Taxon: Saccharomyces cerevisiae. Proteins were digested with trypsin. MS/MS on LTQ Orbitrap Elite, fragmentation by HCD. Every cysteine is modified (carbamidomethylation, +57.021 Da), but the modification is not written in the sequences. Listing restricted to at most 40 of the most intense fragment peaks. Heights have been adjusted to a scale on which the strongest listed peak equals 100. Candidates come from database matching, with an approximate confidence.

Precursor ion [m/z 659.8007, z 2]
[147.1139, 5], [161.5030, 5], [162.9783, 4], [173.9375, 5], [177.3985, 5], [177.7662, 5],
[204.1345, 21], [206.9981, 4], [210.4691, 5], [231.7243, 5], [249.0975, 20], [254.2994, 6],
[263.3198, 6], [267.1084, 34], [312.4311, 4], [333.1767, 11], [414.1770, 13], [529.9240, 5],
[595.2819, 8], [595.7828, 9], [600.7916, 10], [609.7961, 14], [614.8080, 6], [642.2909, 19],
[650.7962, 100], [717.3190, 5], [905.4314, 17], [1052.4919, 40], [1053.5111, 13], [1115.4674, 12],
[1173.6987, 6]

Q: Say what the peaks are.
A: 650.7962 is prec-H2O++ | 1052.4919 is y8 | 267.1084 is b2 | 204.1345 is y2 | 249.0975 is b2-H2O | 642.2909 is b4 | 905.4314 is y7 | 414.1770 is b3 | 1115.4674 is b8 | 333.1767 is y3 | 595.7828 is y9++ iso1 | 595.2819 is y9++ | 147.1139 is y1

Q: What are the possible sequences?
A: {"EHFK[Succinyl]NTEEGK": 0.99}

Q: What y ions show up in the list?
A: y1, y2, y3, y7, y8 and y9.

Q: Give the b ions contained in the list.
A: b2, b3, b4 and b8.

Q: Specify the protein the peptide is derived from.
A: Cytochrome b-c1 complex subunit 6, mitochondrial (QCR6, P00127), residues 83 to 92.